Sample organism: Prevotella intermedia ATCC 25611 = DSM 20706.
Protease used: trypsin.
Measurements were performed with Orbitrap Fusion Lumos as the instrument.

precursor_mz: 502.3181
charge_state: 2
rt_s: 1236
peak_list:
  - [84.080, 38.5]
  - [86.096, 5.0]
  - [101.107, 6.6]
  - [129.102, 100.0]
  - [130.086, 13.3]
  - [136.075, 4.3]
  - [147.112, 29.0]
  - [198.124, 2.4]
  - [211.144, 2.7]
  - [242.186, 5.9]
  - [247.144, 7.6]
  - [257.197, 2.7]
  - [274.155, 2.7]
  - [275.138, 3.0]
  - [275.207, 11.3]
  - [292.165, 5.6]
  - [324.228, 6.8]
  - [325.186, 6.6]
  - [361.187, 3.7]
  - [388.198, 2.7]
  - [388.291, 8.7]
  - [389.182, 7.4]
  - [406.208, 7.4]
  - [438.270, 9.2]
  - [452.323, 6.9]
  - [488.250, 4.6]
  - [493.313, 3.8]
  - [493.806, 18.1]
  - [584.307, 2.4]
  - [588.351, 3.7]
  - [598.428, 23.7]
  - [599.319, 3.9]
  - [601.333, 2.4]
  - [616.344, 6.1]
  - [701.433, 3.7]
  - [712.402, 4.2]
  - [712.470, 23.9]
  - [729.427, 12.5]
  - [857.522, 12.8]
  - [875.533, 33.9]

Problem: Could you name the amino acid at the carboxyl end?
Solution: Lysine, symbol K.

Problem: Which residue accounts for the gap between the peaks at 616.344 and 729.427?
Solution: Delta = 113.083; match: leucine or isoleucine (L/I) (residue mass 113.084).

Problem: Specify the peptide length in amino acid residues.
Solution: It contains 8 residues.

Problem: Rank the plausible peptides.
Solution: KYNPILKK [high]

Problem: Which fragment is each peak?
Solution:
84.080	K-NH3 immonium
86.096	L/I immonium
101.107	a1
129.102	y1-H2O
130.086	y1-NH3
136.075	Y immonium
147.112	y1
211.144	int(PI)
242.186	int(LK)
257.197	y2-H2O
274.155	b2-H2O
275.138	b2-NH3
275.207	y2
292.165	b2
324.228	int(PIL)
325.186	int(NPI)
388.198	b3-H2O
388.291	y3
389.182	b3-NH3
406.208	b3
438.270	y7++
452.323	int(PILK)
488.250	int(YNPI)
493.313	prec-H2O++
493.806	prec-NH3++
588.351	a5
598.428	y5
599.319	b5-NH3
616.344	b5
701.433	a6
712.402	b6-NH3
712.470	y6
729.427	b6
857.522	b7
875.533	y7